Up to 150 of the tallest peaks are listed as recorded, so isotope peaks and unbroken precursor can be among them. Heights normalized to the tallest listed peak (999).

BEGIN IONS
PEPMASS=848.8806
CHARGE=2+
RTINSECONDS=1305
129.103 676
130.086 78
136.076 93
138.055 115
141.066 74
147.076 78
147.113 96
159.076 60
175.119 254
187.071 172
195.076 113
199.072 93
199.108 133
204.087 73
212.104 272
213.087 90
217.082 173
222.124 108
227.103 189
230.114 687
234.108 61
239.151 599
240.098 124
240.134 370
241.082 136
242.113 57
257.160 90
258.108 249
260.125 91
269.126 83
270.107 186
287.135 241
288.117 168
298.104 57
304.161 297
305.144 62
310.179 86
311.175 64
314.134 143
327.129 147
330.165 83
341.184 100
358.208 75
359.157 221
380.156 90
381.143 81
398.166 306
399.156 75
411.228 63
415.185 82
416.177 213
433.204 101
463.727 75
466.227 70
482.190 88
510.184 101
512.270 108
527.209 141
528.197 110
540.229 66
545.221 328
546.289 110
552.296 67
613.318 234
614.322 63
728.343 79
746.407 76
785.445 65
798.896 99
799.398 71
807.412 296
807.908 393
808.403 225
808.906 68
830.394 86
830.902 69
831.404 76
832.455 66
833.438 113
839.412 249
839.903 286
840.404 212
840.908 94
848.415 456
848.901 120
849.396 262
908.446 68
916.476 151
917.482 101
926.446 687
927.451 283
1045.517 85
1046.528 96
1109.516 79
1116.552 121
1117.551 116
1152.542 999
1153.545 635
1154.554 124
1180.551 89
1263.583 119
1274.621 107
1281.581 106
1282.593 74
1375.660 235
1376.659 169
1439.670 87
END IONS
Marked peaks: 129.103 [y1-H2O+], 130.086 [y1-NH3+], 136.076 [immonium Y], 147.113 [y1+], 159.076 [a2+], 187.071 [b2+], 260.125 [a3+], 270.107 [b3-H2O+], 288.117 [b3+], 310.179 [y2+], 314.134 [int PTD], 359.157 [int TQE], 398.166 [b4-H2O+], 411.228 [y3+], 415.185 [int PTDT], 416.177 [b4+], 463.727 [y8++], 512.270 [y4+], 527.209 [b5-H2O+], 528.197 [b5-NH3+], 540.229 [int PEPTD], 545.221 [b5+], 613.318 [y5+], 614.322 [y5+ isotope], 728.343 [y6+], 926.446 [y8+], 927.451 [y8+ isotope], 1152.542 [y10+], 1153.545 [y10+ isotope], 1154.554 [y10+ 2nd isotope], 1263.583 [y11-H2O+], 1281.581 [y11+], 1282.593 [y11+ isotope]
Best candidate: ADTQEPEPTDTTTYK
Confidence: confident
Monoisotopic mass: 1695.7475 Da
Precursor mass error: -0.5 ppm
Intensity explained: 39%
Bonds covered: 11 of 14
Protein: NADH dehydrogenase (Ubiquinone) flavoprotein 3 (Ndufv3, Q91WP8)
Location: 419-433
Termini: one end was not made by the enzyme
Order not fixed by the main ion series: A1-D2, P6-E7, P8-T9

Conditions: This sample is of Mus musculus origin. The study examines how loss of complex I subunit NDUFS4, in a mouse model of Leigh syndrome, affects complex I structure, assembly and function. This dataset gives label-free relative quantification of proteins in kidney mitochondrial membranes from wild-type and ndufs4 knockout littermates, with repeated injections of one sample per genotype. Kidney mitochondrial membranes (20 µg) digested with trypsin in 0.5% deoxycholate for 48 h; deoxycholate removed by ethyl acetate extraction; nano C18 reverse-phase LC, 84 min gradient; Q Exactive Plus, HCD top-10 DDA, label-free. For digestion, trypsin was used. The data were collected using HCD fragmentation.